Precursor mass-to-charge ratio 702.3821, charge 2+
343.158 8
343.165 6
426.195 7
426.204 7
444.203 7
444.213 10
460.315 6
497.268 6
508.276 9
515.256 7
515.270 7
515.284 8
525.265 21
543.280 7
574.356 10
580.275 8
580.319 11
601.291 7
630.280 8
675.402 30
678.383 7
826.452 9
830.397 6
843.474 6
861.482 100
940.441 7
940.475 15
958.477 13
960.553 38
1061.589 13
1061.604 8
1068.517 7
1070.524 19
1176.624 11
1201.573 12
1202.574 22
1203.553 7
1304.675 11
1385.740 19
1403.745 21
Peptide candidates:
#1 VGADTVWTNLISK, confident, 99%
Modifications: none
Molecular formula: C63H102N16O20
Calculated mass: 1402.7456 Da
Matched intensity: 57%
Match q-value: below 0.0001
Assigned peaks: 460.315 -> y4 | 574.356 -> y5 +N | 675.402 -> y6 +T | 861.482 -> y7 +W | 960.553 -> y8 +V | 1061.604 -> y9 +T | 1176.624 -> y10 +D | 1304.675 -> y12 +GA | 343.158 -> b4 | 444.213 -> b5 +T | 543.280 -> b6 +V | 830.397 -> b8 +WT | 843.474 -> y7-H2O | 426.195 -> b5-H2O | 525.265 -> b6-H2O | 515.284 -> a6 | 1403.745 -> precursor

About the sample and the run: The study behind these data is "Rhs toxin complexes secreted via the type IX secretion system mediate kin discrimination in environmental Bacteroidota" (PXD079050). The sample was prepared from Chryseobacterium nematophagum. Conditions of this sample: material: culture supernatant (secreted proteins); time: overnight culture; extract: TCA precipitation. Proteolysis: trypsin. The peptides were measured on timsTOF HT.